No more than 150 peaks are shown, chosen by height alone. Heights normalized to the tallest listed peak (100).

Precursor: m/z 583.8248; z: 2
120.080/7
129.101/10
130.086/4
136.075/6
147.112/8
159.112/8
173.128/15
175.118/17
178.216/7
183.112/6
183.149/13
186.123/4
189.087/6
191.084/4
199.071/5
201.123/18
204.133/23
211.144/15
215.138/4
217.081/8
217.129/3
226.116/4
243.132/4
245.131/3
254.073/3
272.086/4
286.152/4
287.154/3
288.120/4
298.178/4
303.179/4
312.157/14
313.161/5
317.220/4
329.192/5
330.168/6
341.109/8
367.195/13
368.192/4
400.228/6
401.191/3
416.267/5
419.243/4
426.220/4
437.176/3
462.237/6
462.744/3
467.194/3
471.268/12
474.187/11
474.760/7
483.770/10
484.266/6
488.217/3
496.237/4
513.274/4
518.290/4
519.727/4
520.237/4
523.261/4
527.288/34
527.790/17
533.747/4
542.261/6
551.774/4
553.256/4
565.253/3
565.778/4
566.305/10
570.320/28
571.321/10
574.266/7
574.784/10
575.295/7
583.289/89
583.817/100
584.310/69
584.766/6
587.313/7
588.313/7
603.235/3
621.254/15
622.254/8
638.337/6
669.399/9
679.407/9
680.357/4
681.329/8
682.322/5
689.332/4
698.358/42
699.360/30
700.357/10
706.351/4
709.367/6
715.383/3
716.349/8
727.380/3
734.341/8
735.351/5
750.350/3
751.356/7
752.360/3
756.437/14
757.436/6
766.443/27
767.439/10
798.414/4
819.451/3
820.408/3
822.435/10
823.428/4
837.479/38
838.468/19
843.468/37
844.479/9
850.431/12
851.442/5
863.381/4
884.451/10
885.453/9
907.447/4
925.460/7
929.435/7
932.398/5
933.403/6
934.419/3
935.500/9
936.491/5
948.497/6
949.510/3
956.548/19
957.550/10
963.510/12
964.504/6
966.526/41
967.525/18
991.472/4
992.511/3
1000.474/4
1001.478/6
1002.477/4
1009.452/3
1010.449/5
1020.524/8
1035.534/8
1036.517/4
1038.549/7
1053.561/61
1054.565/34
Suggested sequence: not identified

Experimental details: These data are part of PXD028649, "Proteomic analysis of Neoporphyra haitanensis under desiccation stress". Sample origin: Pyropia haitanensis. Sample details: material: thalli; treatment: hydrated (control). Cleavage enzyme: trypsin. Instrument used: Orbitrap Fusion Lumos. Fragmentation used: HCD.